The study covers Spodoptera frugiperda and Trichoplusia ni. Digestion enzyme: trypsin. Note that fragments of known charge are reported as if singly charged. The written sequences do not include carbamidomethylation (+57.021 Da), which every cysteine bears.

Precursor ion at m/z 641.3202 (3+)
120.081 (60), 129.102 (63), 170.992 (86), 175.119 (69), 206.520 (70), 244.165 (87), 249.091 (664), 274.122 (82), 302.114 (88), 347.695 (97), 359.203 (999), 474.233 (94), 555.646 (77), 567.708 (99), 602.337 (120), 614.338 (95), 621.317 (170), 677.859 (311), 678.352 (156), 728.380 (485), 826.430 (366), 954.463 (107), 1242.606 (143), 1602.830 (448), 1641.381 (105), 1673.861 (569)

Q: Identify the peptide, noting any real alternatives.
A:
#1 M[Oxidation]TAFTLSSLQSHKDPSR (99%)

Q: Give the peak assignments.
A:
175.119  y1
359.203  y3
474.233  y4
602.337  y5
826.430  y7
954.463  y8
621.317  y11^2
677.859  y12^2
728.380  y13^2
1602.830  y14
1673.861  y15
249.091  b2
302.114  b3-H2O
120.081  immonium F

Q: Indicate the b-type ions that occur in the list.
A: b2.